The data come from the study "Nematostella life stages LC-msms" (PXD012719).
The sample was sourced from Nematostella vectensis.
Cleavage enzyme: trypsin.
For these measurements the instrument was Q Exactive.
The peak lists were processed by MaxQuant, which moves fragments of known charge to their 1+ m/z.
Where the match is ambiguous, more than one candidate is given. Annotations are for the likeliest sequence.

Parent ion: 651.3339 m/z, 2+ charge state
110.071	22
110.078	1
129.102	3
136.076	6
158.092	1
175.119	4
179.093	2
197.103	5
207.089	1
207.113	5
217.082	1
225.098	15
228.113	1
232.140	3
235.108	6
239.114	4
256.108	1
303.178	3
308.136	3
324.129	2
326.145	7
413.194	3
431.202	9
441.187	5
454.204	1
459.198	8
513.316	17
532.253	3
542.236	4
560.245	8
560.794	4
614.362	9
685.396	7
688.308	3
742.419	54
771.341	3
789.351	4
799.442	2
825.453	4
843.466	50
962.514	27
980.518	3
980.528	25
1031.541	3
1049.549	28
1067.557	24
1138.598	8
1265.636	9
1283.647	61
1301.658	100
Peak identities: y1 +R = 175.12, y2 +G = 232.14, y3 +A = 303.18, y5 +PI = 513.32, y6 +T = 614.36, y7 +A = 685.40, y8 +G = 742.42, y9 +T = 843.47, y10 +H = 980.53, y11 +S = 1067.56, y12 +A = 1138.60, b2 +YA = 235.11, b4 +SH = 459.20, b5 +T = 560.25, b7 +GA = 688.31, b8 +T = 789.35, y1-NH3 = 158.09, y9-H2O = 825.45, y10-H2O = 962.51, y11-H2O = 1049.55, y12-H2O²⁺ = 560.79, b4-H2O = 441.19, b5-H2O = 542.24, b8-H2O = 771.34, a2 = 207.11, a4 = 431.20, a5 = 532.25, parent = 1301.66, internal SH-CO = 197.10, internal SH-H2O = 207.09, internal SH = 225.10, internal HT = 239.11, internal SHT-H2O = 308.14, internal SHT = 326.15, imm H = 110.07, imm Y = 136.08
Candidate: YASHTGATPIAGR
P(correct): 99%
Modified residues: none
Formula: C56H88N18O18
Theoretical neutral mass: 1300.6524 Da
Error: +0.7 ppm
Share of listed intensity explained: 84%
Protein: Small ribosomal subunit protein uS2 (v1g198553, A7RKS5)
Position in protein: 90-102